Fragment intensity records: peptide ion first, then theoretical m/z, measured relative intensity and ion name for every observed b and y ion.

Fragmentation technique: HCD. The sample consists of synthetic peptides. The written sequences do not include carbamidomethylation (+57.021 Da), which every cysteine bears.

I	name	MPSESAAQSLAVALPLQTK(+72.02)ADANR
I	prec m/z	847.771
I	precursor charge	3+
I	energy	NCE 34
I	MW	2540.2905
# ProductMz,Abund,ion
175.12,11,y_1
229.10,2,b_2
289.16,2,y_2
360.20,19,y_3
424.22,1,y_7++
475.23,6,y_4
488.25,2,y_8++
546.26,10,y_5
593.31,6,y_10++
603.24,4,b_6
649.86,2,y_11++
674.28,3,b_7
746.38,7,y_6
802.34,7,b_8
847.43,19,y_7
889.37,15,b_9
975.49,15,y_8
1002.46,5,b_10
1073.49,17,b_11
1088.57,9,y_9
1185.62,100,y_10
1243.60,2,b_13
1298.71,9,y_11
1369.74,8,y_12
1468.81,2,y_13
1539.85,2,y_14

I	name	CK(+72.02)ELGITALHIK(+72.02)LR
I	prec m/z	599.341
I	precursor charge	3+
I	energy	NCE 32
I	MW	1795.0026
# ProductMz,Abund,ion
175.12,35,y_1
288.20,9,y_2
361.15,1,b_2
369.73,56,y_5++
426.28,18,y_6++
461.80,5,y_7++
488.32,45,y_3
490.20,1,b_3
512.32,33,y_8++
568.86,7,y_9++
597.37,73,y_10++
601.40,53,y_4
653.91,42,y_11++
660.30,11,b_5
718.44,63,y_12++
738.46,100,y_5
773.39,1,b_6
818.49,11,y_13++
851.55,33,y_6
922.58,27,y_7
1023.63,36,y_8
1136.71,2,y_9
1193.74,11,y_10
1306.82,1,y_11

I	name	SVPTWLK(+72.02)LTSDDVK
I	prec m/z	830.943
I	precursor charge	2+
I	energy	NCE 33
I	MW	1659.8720
# ProductMz,Abund,ion
147.11,30,y_1
187.11,15,b_2
246.18,46,y_2
284.16,10,b_3
361.21,17,y_3
476.24,12,y_4
489.26,2,y_8++
545.80,2,y_9++
563.27,39,y_5
638.84,6,y_10++
664.31,67,y_6
684.37,1,b_6
737.89,19,y_12++
777.40,85,y_7
977.51,100,y_8
1090.60,74,y_9
1276.68,49,y_10
1377.73,22,y_11
1474.78,17,y_12

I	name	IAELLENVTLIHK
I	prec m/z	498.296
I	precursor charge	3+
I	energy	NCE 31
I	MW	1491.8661
# ProductMz,Abund,ion
147.11,28,y_1
185.13,100,b_2
255.67,1,y_4++
284.17,98,y_2
306.20,7,y_5++
314.17,85,b_3
355.73,3,y_6++
397.26,44,y_3
412.75,3,y_7++
427.26,34,b_4
477.27,11,y_8++
510.34,37,y_4
533.82,21,y_9++
540.34,5,b_5
590.36,16,y_10++
611.39,100,y_5
654.88,7,y_11++
669.38,8,b_6
690.40,12,y_12++
710.46,28,y_6
783.42,14,b_7
824.50,56,y_7
882.49,1,b_8
953.54,55,y_8
983.54,1,b_9
1066.63,34,y_9
1096.62,3,b_10
1179.71,6,y_10
1308.75,1,y_11

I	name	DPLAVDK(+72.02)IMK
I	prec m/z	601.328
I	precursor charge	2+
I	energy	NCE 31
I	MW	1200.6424
# ProductMz,Abund,ion
147.11,15,y_1
213.09,53,b_2
278.15,13,y_2
326.17,50,b_3
391.24,8,y_3
397.21,35,b_4
438.75,1,y_7++
496.28,5,b_5
543.82,7,y_9++
591.35,14,y_4
611.30,1,b_6
706.38,35,y_5
805.45,63,y_6
811.42,4,b_7
876.49,100,y_7
924.50,1,b_8
989.57,33,y_8
1055.54,1,b_9
1086.62,1,y_9

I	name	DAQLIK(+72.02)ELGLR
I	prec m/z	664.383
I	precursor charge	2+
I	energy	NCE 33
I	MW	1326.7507
# ProductMz,Abund,ion
175.12,17,y_1
187.07,24,b_2
288.20,7,y_2
315.13,58,b_3
345.22,24,y_3
394.24,2,y_6++
428.21,26,b_4
450.78,4,y_7++
458.31,20,y_4
507.32,1,y_8++
541.30,4,b_5
587.35,34,y_5
787.47,100,y_6
870.46,1,b_7
900.55,86,y_7
1013.64,64,y_8
1141.69,6,y_9

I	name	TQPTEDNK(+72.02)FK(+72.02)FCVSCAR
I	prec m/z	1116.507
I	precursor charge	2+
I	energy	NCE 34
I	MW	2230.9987
# ProductMz,Abund,ion
175.12,65,y_1
230.11,100,b_2
246.16,28,y_2
1560.73,42,y_11
1675.76,53,y_12

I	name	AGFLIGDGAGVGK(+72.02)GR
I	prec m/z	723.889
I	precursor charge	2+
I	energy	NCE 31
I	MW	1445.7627
# ProductMz,Abund,ion
129.07,8,b_2
175.12,47,y_1
232.14,20,y_2
276.13,67,b_3
387.22,5,y_8++
389.22,39,b_4
432.26,3,y_3
473.24,2,y_10++
489.28,14,y_4
502.30,5,b_5
559.32,1,b_6
586.33,2,y_12++
588.35,6,y_5
645.37,25,y_6
688.37,2,y_14++
716.40,16,y_7
731.37,2,b_8
773.43,32,y_8
888.45,9,y_9
945.47,100,y_10
958.50,2,b_11
1058.56,31,y_11
1171.64,3,y_12

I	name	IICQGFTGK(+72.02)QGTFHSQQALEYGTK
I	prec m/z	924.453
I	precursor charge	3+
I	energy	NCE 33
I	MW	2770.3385
# ProductMz,Abund,ion
147.11,24,y_1
227.18,53,b_2
248.16,22,y_2
305.18,60,y_3
468.25,100,y_4
597.29,55,y_5
631.31,21,y_11++
704.85,6,y_12++
710.37,24,y_6
781.41,35,y_7
783.88,32,y_14++
847.91,18,y_15++
867.92,30,b_15++
877.42,12,b_8
909.47,14,y_8
947.97,11,y_16++
976.48,51,y_17++
995.98,13,b_17++
1027.00,59,y_18++
1037.53,13,y_9
1088.04,9,b_19++
1100.54,29,y_19++
1124.56,66,y_10
1129.05,69,y_20++
1193.08,6,y_21++
1261.62,51,y_11
1273.09,8,y_22++
1408.69,21,y_12
1509.73,9,y_13
1566.75,29,y_14
1694.81,8,y_15
1734.83,17,b_15

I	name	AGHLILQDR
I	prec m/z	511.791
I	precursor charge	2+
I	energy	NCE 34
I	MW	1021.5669
# ProductMz,Abund,ion
129.07,4,b_2
175.12,44,y_1
266.12,79,b_3
290.15,4,y_2
379.21,27,b_4
379.23,1,y_6++
418.20,12,y_3
447.76,32,y_7++
476.27,11,y_8++
492.29,10,b_5
531.29,47,y_4
605.38,3,b_6
644.37,100,y_5
757.46,97,y_6
894.52,2,y_7
951.54,1,y_8

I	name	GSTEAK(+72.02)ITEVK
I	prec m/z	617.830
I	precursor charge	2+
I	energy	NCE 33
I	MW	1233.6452
# ProductMz,Abund,ion
145.06,8,b_2
147.11,55,y_1
246.11,2,b_3
246.18,46,y_2
375.15,3,b_4
375.22,21,y_3
395.24,4,y_6++
430.72,6,b_8++
430.76,5,y_7++
476.27,54,y_4
589.36,61,y_5
646.30,5,b_6
789.47,63,y_6
860.51,100,y_7
989.55,49,y_8
1090.60,12,y_9

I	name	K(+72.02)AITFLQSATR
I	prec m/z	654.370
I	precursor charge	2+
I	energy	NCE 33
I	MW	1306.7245
# ProductMz,Abund,ion
175.12,8,y_1
272.16,51,b_2
276.17,3,y_2
347.20,4,y_3
385.24,34,b_3
411.73,1,y_7++
434.24,12,y_4
486.29,3,b_4
562.29,18,y_5
633.36,2,b_5
675.38,29,y_6
746.44,1,b_6
822.45,43,y_7
923.49,100,y_8
1036.58,80,y_9
1107.62,31,y_10

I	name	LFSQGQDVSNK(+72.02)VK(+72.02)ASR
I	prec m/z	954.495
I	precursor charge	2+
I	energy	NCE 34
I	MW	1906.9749
# ProductMz,Abund,ion
175.12,68,y_1
261.16,34,b_2
262.15,25,y_2
333.19,41,y_3
348.19,19,b_3
533.30,44,y_4
632.37,34,y_5
832.49,26,y_6
946.53,49,y_7
1033.56,100,y_8
1132.63,44,y_9
1247.66,48,y_10
1432.74,56,y_12
1647.83,20,y_14